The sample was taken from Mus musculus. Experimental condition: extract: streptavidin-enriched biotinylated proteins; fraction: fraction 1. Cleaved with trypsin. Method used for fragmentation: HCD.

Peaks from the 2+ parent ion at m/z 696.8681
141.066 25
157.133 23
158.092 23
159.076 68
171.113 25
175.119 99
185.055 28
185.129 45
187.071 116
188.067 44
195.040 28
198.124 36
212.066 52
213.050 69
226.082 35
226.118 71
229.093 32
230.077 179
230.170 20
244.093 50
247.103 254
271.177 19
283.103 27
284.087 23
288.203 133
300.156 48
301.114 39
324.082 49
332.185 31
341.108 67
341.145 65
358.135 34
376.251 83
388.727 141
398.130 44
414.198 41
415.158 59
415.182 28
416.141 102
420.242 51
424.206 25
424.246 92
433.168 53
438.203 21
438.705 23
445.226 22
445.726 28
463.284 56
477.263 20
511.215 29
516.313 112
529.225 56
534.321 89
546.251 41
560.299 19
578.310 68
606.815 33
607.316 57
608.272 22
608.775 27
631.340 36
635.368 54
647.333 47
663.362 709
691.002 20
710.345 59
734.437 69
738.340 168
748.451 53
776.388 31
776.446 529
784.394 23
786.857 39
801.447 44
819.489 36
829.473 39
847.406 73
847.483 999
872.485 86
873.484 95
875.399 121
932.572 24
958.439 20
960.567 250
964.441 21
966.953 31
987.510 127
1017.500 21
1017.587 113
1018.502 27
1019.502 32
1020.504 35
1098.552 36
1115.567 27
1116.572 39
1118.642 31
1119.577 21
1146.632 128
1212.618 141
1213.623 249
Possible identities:
* [TMTpro]-ASAELALGENN (0.99)
Mods: a TMTpro tag on the N-terminus; Chemical formula: C52[13C]7H98N14[15N]2O22; Precursor mass error: -0.0 ppm; Matched intensity: 58%; Bond coverage: 9 of 10; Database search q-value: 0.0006; Protein: Aspartate aminotransferase, mitochondrial (Got2, P05202); Protein positions: 108-118; Protein's organism: Mus musculus; Neutral mass: 1391.722 Da; Cleavage: one end was not made by the enzyme; Residues the ladder does not order: none
Explained peaks: 141.066 internal SA-H2O, 157.133 internal LA-CO, 159.076 internal SA, 171.113 internal LG, 185.129 internal LA, 187.071 internal GE, 226.082 internal EN-H2O, 229.093 y2-H2O, 230.077 y2-NH3, 244.093 internal EN, 247.103 y2, 283.103 internal GEN-H2O, 300.156 internal LGE, 301.114 internal GEN, 358.135 y3-H2O, 376.251 b1, 414.198 internal LGEN, 415.158 y4-H2O, 416.141 y4-NH3, 433.168 y4, 463.284 b2, 516.313 b3-H2O, 529.225 y5-NH3, 534.321 b3, 546.251 y5, 635.368 a4, 663.362 b4, 748.451 a5, 776.446 b5, 819.489 a6, 829.473 b6-H2O, 847.483 b6, 932.572 a7, 960.567 b7, 1017.587 b8, 1118.642 a9, 1146.632 b9